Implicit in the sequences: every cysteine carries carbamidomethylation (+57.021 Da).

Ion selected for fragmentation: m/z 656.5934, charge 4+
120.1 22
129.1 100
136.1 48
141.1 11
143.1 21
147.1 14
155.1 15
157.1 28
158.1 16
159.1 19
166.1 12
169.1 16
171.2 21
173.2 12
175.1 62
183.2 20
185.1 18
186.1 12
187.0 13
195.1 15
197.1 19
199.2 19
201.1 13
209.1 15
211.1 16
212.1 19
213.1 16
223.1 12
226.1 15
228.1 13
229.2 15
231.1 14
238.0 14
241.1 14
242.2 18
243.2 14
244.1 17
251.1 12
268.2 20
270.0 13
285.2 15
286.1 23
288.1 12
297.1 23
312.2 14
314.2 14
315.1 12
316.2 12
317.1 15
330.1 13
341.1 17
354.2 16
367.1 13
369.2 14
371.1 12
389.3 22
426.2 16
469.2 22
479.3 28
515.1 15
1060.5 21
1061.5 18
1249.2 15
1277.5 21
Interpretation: EKMGSTGIGNGIAIPHGKLEEDTLR [0.45]
Observed mass: 2622.344 Da
Explained peaks:
157.1	y1-18
175.1	y1
195.1	b3^2 or y3^2
241.1	b2-17
288.1	y2
371.1	b3-18 or y3-18
389.3	y3
1060.5	y9
1061.5	y9 iso1

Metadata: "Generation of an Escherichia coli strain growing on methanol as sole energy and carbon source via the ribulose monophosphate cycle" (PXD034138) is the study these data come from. The sample was sourced from Escherichia coli. The sample: material: cells. Proteolytic enzyme: trypsin. Tandem mass spectra were obtained on Orbitrap Fusion Lumos. Fragment tolerance: 0.5 m/z.